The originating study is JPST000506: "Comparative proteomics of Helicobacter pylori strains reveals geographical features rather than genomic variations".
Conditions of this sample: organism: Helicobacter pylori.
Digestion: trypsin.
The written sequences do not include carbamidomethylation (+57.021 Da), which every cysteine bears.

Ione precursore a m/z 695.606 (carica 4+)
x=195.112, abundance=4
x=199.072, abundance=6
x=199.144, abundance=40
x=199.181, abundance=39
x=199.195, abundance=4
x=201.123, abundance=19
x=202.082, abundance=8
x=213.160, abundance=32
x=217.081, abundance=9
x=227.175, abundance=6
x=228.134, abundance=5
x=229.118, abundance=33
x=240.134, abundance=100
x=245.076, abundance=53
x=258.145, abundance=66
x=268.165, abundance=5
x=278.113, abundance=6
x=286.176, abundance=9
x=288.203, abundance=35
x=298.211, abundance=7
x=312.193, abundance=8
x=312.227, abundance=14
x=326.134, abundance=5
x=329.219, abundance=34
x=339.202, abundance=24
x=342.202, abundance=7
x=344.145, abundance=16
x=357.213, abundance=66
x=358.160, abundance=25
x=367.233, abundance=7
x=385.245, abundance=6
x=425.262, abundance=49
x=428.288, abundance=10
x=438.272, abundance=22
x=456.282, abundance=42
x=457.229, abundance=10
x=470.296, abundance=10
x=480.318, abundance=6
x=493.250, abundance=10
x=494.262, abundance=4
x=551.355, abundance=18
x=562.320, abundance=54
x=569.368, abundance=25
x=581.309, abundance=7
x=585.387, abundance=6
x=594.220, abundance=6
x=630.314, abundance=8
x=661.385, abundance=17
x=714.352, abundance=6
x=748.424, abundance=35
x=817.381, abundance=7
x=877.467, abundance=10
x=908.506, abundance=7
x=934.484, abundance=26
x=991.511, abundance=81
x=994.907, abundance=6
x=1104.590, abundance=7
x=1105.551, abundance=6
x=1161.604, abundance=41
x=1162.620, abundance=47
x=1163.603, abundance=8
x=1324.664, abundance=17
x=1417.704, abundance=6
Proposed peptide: ASVVVIIDEVDSNNYGLGGESVHHLR
Certainty: 99%
PTMs: none | Theoretical neutral mass: 2778.3937 Da | Backbone bonds with an ion: 15 of 25 | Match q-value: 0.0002 | Measured neutral mass: 2778.395 Da
Peak identities: [(199.072, "int(ES-H2O)"), (199.144, "int(VV)"), (199.181, "int(II-CO)"), (201.123, "int(ID-CO)"), (202.082, "int(SN)"), (213.160, "int(VI)"), (217.081, "int(ES)"), (227.175, "int(II)"), (228.134, "int(GLG)"), (229.118, "int(ID)"), (240.134, "b3-H2O"), (245.076, "int(DE)"), (258.145, "b3"), (268.165, "int(SVV-H2O)"), (278.113, "int(NY)"), (286.176, "int(SVV)"), (288.203, "y2"), (298.211, "int(VVV)"), (312.227, "int(VVI)"), (326.134, "int(DEV-H2O)"), (329.219, "a4"), (339.202, "b4-H2O"), (342.202, "int(IID)"), (344.145, "int(DEV)"), (357.213, "b4"), (358.160, "int(IDE)"), (385.245, "int(SVVV)"), (425.262, "y3"), (428.288, "a5"), (438.272, "b5-H2O"), (456.282, "b5"), (457.229, "int(IDEV)"), (551.355, "b6-H2O"), (562.320, "y4"), (569.368, "b6"), (581.309, "y11^2"), (661.385, "y5"), (748.424, "y6"), (877.467, "y7"), (908.506, "b9-H2O"), (934.484, "y8"), (991.511, "y9"), (1104.590, "y10"), (1161.604, "y11"), (1162.620, "y11 iso1"), (1324.664, "y12")]